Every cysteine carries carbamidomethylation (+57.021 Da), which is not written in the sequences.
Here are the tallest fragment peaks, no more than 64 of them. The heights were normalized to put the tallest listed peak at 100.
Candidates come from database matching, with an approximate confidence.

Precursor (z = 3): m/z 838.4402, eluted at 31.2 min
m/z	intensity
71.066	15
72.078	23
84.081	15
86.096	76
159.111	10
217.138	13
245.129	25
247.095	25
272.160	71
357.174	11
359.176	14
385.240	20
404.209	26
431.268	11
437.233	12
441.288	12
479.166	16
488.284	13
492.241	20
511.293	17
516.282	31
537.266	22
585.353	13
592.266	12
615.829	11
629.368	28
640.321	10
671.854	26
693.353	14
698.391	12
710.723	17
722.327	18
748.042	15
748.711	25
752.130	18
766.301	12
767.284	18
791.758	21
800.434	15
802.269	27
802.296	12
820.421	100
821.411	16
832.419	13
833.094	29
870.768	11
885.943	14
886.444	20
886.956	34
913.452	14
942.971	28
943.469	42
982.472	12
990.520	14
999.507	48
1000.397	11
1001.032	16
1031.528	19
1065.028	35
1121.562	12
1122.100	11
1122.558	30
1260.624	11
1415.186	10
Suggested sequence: TGILMLNMGGPETLGEVHDFLLR [0.90]
Mods: none | Precursor mass error: +6.7 ppm | Cleavages seen: 7 of 22 | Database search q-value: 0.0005 | From protein: Ferrochelatase (FECH, A0A3Q2HXM8) | Location: 69-91 | Organism: Equus caballus | Observed mass: 2512.299 Da | Order not shown by the fragments: T1-I3, G9-V17, H18-R23
Annotation: 820.421 (y15++), 86.096 (Imm-L/I), 272.160 (b3), 999.507 (y18++), 943.469 (y17++ 13C), 1065.028 (y19++), 516.282 (b5), 629.368 (b6), 942.971 (y17++), 72.078 (Imm-V), 886.444 (y16++ 13C), 385.240 (b4), 800.434 (y6), 990.520 (y18-H2O++), 359.176 (int MLN), 885.943 (y16++), 913.452 (b9-H2O), 832.419 (precursor-H2O+++), 1121.562 (y20++)

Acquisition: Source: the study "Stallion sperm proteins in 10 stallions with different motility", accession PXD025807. In terms of species, the sample is from Equus caballus. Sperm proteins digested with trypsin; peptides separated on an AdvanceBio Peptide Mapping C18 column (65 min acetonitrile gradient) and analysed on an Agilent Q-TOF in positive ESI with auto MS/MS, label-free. Recorded for this sample: material: spermatozoa; method: reversed-phase UHPLC, positive ESI, Q-TOF, auto MS/MS, label-free. Protease: trypsin. MS/MS fragmentation: CID.